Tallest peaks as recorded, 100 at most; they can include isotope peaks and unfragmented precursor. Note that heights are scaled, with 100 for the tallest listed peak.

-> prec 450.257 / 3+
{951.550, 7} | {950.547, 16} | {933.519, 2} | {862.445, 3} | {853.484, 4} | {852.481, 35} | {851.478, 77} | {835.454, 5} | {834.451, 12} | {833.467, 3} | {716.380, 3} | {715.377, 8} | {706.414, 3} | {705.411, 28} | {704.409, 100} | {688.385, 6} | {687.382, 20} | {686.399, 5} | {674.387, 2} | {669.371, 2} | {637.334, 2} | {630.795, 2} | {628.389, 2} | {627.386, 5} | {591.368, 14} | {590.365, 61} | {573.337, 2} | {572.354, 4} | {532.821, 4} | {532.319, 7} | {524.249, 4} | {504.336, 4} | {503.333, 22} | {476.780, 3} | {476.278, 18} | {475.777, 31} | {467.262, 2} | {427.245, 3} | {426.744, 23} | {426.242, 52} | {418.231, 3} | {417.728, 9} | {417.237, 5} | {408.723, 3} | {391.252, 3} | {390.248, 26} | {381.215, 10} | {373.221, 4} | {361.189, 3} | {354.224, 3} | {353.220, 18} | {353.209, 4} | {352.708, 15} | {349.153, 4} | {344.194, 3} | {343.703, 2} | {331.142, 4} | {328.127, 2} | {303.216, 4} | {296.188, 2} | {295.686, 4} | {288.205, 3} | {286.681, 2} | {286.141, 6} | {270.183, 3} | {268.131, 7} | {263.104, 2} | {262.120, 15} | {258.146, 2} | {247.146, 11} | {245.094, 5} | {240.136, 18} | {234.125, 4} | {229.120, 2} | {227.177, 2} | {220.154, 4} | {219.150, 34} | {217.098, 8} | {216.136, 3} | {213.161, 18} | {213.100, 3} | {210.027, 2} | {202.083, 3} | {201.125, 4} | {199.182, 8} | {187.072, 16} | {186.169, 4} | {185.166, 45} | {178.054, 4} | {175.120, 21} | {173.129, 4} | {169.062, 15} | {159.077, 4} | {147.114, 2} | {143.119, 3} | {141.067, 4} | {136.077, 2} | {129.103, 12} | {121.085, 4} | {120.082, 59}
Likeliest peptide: EGVIVFNSLSKR, high
Modifications: none
Formula: C60H101N17O18
Theoretical neutral mass: 1347.7510 Da
Taxon: Kuenenia stuttgartiensis
Observed mass: 1347.749 Da
Peak identities: {"120.082": "immonium F", "121.085": "immonium F isotope", "159.077": "a(2)", "169.062": "b(2)-H2O", "173.129": "int SL-CO", "175.120": "y(1)", "185.166": "int VI-CO", "186.169": "int VI-CO isotope", "187.072": "b(2)", "201.125": "int SL", "202.083": "int NS", "213.161": "int VI", "216.136": "int SK", "219.150": "int VF-CO", "220.154": "int VF-CO isotope", "234.125": "int FN-CO", "247.146": "int VF", "258.146": "a(3)", "262.120": "int FN", "268.131": "b(3)-H2O", "270.183": "int GVI", "286.141": "b(3)", "286.681": "y(5)-H2O++", "295.686": "y(5)++", "296.188": "y(5)++ isotope", "303.216": "y(2)", "331.142": "int FNS-H2O", "343.703": "y(6)-H2O++", "344.194": "y(6)-NH3++", "349.153": "int FNS", "352.708": "y(6)++", "353.209": "y(6)++ isotope", "361.189": "int VFN", "373.221": "y(3)-NH3", "381.215": "b(4)-H2O", "390.248": "y(3)", "391.252": "y(3) isotope", "417.237": "y(7)-H2O++", "417.728": "y(7)-NH3++", "418.231": "y(7)-NH3++ isotope", "426.242": "y(7)++", "426.744": "y(7)++ isotope", "427.245": "y(7)++ 2nd isotope", "467.262": "y(8)-NH3++", "475.777": "y(8)++", "476.278": "y(8)++ isotope", "476.780": "y(8)++ 2nd isotope", "503.333": "y(4)", "504.336": "y(4) isotope", "532.319": "y(9)++", "532.821": "y(9)++ isotope", "572.354": "y(5)-H2O", "573.337": "y(5)-NH3", "590.365": "y(5)", "591.368": "y(5) isotope", "686.399": "y(6)-H2O", "687.382": "y(6)-NH3", "688.385": "y(6)-NH3 isotope", "704.409": "y(6)", "705.411": "y(6) isotope", "706.414": "y(6) 2nd isotope", "833.467": "y(7)-H2O", "834.451": "y(7)-NH3", "835.454": "y(7)-NH3 isotope", "851.478": "y(7)", "852.481": "y(7) isotope", "853.484": "y(7) 2nd isotope", "933.519": "y(8)-NH3", "950.547": "y(8)", "951.550": "y(8) isotope"}

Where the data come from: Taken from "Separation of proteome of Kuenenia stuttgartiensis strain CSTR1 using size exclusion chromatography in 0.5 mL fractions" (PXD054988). Origin (species): Candidatus Kuenenia stuttgartensis. Experimental condition: run type: fraction series; strain: CSTR1; material: cell extract; extract: size exclusion fraction F17 (0.5 mL); fraction: F17. Peptides were generated by digestion with trypsin. The instrument in this experiment was Orbitrap Fusion; ions were fragmented by HCD.